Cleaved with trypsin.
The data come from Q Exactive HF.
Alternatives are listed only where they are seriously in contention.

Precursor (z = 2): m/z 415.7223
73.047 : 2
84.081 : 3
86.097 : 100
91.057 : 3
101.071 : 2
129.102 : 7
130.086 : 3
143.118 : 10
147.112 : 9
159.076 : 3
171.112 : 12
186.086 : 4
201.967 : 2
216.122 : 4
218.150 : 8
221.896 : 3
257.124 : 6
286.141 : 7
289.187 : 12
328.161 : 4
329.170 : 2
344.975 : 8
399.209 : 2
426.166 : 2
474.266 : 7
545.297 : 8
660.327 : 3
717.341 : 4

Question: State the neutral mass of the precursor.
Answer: Neutral mass = 2 × (m/z − 1.00728) = 829.430 Da.

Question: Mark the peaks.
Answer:
147.11	y1 +K
218.15	y2 +A
289.19	y3 +A
474.27	y5 +GQ
545.30	y6 +A
660.33	y7 +D
717.34	y8 +G
171.11	b2 +LG
286.14	b3 +D
129.10	y1-H2O
130.09	y1-NH3
143.12	a2
186.09	int. GQ
257.12	int. AGQ
328.16	int. AGQA
84.08	immonium K-NH3
86.10	immonium L/I
101.07	immonium Q

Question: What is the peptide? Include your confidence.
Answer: LGDAGQAAK
Reliability: secure

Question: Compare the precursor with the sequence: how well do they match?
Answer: With a calculated m/z of 415.7220, the error comes to +0.8 ppm.

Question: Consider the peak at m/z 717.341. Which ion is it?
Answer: The peak at m/z 717.341 is y8: the last 8 residues (GDAGQAAK), charge 1+.

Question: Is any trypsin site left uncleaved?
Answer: No, none.

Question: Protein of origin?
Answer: Pyruvate oxidase (spxB, Q54970, Streptococcus pneumoniae), residues 317 to 325.